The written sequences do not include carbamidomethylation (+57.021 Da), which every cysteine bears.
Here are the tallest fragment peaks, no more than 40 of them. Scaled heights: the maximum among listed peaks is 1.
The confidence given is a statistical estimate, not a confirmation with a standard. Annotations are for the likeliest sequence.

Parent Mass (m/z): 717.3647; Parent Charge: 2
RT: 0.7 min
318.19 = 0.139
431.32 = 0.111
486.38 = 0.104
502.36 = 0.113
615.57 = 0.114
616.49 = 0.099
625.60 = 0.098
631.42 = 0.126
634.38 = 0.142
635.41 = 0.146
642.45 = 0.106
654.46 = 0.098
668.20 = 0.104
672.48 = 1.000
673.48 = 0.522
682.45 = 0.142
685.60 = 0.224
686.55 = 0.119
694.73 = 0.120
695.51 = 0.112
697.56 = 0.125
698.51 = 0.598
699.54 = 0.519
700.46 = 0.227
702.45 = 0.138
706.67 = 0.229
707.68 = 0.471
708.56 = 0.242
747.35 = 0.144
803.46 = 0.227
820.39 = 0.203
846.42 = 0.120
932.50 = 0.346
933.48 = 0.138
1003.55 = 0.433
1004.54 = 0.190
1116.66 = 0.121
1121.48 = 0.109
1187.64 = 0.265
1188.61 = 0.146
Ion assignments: 702.45 y6, 803.46 y7 +T, 932.50 y8 +E, 1003.55 y9 +A, 1116.66 y10 +L, 1187.64 y11 +A, 318.19 b3 +VM[Oxidation]A, 431.32 b4 +L, 631.42 b6 +AE, 846.42 b8 +TN, 502.36 b5 or y9^2+, 933.48 y8 isotope, 1004.54 y9 isotope, 1188.61 y11 isotope
Hits: {"VM[Oxidation]ALAETNAQLEK": 0.99}
Chemical formula: C60H104N16O22S; Mass error: -5.8 ppm; Backbone bonds with an ion: 7 of 12; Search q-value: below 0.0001; Observed mass: 1432.715 Da

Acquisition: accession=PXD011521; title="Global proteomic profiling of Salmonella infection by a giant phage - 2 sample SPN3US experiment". The protein sample was treated with trypsin for digestion. Spectrometer: LTQ Orbitrap Velos. MS2 resolution: low (0.5 m/z tolerance).